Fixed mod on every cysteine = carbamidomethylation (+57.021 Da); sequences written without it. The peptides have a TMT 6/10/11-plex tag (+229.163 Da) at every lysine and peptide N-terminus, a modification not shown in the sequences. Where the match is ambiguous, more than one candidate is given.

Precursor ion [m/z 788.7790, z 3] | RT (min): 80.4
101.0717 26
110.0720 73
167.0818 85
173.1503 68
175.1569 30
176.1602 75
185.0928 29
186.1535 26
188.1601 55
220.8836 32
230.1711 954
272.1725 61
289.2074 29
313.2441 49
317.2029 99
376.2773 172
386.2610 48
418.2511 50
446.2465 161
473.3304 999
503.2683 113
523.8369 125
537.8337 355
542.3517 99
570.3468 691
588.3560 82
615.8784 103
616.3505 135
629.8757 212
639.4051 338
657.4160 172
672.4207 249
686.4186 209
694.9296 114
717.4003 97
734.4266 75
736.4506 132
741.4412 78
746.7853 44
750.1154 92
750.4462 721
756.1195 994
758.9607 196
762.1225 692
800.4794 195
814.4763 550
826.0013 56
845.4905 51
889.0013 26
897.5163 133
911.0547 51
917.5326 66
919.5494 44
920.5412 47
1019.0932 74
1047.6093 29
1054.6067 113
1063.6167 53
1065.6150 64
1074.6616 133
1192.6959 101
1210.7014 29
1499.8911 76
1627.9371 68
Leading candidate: SEGITKPSLQQPS[Phospho]PK
Probability correct: 99%
PTMs: phosphorylation on S13 | Formula: C93[13C]12H178N22[15N]3O33P | Theoretical neutral mass: 2363.3070 Da | Mass error: +3.4 ppm | Bonds covered: 12 of 14 | From protein: Protein piccolo (Pclo, Q9QYX7)
Peak labels: 101.0717 imm Q, 167.0818 PS-H2O internal, 185.0928 PS internal, 230.1711 tag ion, 289.2074 a1, 317.2029 b1, 376.2773 y1, 418.2511 a2, 446.2465 b2, 473.3304 y2, 503.2683 b3, 537.8337 b6^2, 542.3517 y3-H3PO4, 588.3560 a4, 616.3505 b4, 629.8757 b8^2, 639.4051 y4-H3PO4, 686.4186 b9^2, 717.4003 b5, 741.4412 b10-H2O^2, 750.4462 b10^2, 756.1195 parent-H3PO4^3, 814.4763 b11^2, 826.0013 y11-H3PO4^2, 897.5163 b13-H3PO4^2, 911.0547 y13-H3PO4^2, 1074.6616 b6, 1192.6959 y9-H3PO4, 1499.8911 b10, 1627.9371 b11

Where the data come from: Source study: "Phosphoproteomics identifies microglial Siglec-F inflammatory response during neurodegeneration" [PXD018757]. Organism(s): Mus musculus. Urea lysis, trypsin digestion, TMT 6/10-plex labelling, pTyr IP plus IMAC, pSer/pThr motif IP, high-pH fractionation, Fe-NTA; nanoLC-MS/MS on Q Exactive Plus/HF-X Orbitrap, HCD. For digestion, trypsin was used. The experiment used HCD for fragmentation.